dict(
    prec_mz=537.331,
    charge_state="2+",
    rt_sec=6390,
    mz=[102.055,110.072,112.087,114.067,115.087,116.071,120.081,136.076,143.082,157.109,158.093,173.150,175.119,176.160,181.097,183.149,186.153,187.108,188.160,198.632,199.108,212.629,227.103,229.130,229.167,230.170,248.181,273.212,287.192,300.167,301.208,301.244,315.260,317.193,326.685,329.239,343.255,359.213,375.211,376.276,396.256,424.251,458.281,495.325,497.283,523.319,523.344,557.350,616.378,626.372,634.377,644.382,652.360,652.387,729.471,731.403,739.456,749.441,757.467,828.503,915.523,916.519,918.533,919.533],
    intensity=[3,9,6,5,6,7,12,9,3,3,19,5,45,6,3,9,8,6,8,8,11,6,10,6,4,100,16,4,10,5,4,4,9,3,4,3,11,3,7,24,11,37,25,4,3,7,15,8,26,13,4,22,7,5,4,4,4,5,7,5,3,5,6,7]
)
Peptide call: (+229.16)-LDVSLAAR
Estimated probability: 99%
Mods: a TMT 6/10/11-plex tag on the N-terminus
Molecular formula: C44[13C]4H85N12[15N]O14
Explained intensity: 49%
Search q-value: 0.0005
Source protein: Uncharacterized protein (EHUX00137_LOCUS18644, A0A7S3SEP7)
Organism: Emiliania huxleyi
Order not shown by the fragments: none
Ions assigned: {"112.09": "R-17 immonium", "157.11": "y1-18", "158.09": "y1-17", "175.12": "y1", "229.13": "y2-17", "230.17": "tag ion", "300.17": "y3-17", "315.26": "a1", "317.19": "y3", "343.26": "b1", "458.28": "b2", "557.35": "b3", "616.38": "y6", "626.37": "b4-18", "644.38": "b4", "729.47": "a5", "731.40": "y7", "739.46": "b5-18", "757.47": "b5", "828.50": "b6"}
Probable second peptide in the scan: (+229.16)-GHVEPLPEFK(+229.16) (3+, m/z 537.65): y1 376.28, b2 424.25, b3 523.32, y2 523.34, b4 652.36, y3 652.39, y4 749.44

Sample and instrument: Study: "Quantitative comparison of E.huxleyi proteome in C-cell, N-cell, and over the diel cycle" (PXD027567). Taxon: Emiliania huxleyi. The peptides come from proteins digested with trypsin. Spectra were acquired by HCD fragmentation; the instrument was Q Exactive HF.